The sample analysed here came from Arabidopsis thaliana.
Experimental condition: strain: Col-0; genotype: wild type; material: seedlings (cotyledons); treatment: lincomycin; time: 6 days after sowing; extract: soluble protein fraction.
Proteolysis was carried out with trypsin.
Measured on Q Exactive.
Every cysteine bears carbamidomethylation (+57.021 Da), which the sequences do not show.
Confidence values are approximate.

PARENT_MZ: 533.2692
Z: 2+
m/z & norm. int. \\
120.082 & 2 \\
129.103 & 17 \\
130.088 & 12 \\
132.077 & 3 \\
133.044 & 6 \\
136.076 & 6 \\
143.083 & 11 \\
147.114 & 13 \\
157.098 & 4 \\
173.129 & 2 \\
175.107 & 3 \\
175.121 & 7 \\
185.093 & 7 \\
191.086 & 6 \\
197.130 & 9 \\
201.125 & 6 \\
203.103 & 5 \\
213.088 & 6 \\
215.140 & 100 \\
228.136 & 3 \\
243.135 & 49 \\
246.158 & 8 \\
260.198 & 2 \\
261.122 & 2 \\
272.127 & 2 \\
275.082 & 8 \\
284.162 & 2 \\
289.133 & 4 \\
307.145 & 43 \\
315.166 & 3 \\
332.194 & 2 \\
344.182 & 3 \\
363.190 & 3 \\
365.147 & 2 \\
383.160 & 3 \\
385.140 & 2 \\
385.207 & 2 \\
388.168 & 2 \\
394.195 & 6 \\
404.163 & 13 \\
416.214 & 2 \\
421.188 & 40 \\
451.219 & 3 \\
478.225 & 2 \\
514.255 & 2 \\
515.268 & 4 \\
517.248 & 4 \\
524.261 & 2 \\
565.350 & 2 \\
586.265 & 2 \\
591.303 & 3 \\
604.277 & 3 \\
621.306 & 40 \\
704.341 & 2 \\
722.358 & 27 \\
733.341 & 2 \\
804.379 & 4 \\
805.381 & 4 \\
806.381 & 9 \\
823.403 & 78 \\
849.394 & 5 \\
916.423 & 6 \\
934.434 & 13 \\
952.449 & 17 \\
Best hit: LETTSLNCK 0.99
Monoisotopic mass: 1064.5172 Da
Error: +6.2 ppm
Backbone bonds with an ion: 7 of 8
Annotation:
129.103 → y1-H2O
130.088 → y1-NH3
133.044 → immonium C(cam)
147.114 → y1
173.129 → internal SL-CO
175.107 → internal TT-CO
185.093 → internal TT-H2O
201.125 → internal SL
203.103 → internal TT
215.140 → a2
228.136 → internal LN
243.135 → b2
275.082 → internal NC
289.133 → y2-H2O
307.145 → y2
315.166 → internal SLN
344.182 → b3
388.168 → internal LNC
404.163 → y3-NH3
416.214 → internal TSLN
421.188 → y3
514.255 → b5-H2O
517.248 → y4-NH3
524.261 → parent-H2O^2+
604.277 → y5-NH3
621.306 → y5
704.341 → y6-H2O
722.358 → y6
806.381 → y7-NH3
823.403 → y7
934.434 → y8-H2O
952.449 → y8